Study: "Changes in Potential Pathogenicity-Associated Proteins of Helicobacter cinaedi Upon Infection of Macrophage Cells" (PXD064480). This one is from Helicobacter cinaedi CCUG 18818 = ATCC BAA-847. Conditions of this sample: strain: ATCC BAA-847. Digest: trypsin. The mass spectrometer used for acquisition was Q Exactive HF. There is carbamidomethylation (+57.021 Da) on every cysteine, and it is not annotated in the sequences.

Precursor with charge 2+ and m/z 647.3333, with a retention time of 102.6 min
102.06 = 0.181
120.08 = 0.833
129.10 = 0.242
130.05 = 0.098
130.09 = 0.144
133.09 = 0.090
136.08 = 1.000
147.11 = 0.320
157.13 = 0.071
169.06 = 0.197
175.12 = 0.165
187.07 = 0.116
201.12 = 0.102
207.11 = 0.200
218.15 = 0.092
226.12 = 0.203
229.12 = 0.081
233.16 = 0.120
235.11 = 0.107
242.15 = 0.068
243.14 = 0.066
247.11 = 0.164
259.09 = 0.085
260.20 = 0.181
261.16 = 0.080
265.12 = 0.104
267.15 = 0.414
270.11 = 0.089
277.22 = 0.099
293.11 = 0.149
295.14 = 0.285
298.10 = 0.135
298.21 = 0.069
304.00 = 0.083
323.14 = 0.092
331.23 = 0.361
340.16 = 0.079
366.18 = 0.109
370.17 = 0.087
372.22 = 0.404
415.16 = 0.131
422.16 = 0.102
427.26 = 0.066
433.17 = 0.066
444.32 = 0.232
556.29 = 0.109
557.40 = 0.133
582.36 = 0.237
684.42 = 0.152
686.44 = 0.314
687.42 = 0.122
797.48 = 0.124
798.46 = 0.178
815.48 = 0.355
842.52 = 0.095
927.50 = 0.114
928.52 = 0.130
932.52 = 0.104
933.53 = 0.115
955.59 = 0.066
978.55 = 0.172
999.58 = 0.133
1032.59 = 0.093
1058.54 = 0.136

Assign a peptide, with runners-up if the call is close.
{"EGEYEELLALK": 0.99}

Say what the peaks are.
102.06 a1; 129.10 y1-H2O; 130.09 y1-NH3; 136.08 imm. Y; 147.11 y1; 169.06 b2-H2O; 187.07 b2; 260.20 y2; 298.10 b3-H2O; 298.21 int(LLA); 331.23 y3; 422.16 int(EYE); 427.26 int(ELLA); 444.32 y4; 557.40 y5; 686.44 y6; 797.48 y7-H2O; 798.46 y7-NH3; 815.48 y7; 978.55 y8

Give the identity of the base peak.
The m/z 136.08 peak is imm. Y, meaning the immonium ion of tyrosine.

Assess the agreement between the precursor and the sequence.
The expected m/z is 647.3323, making the error +1.6 ppm.

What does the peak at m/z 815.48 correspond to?
At m/z 815.48 the ion is y7, which denotes the last 7 residues (EELLALK), charge 1+.

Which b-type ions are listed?
b2.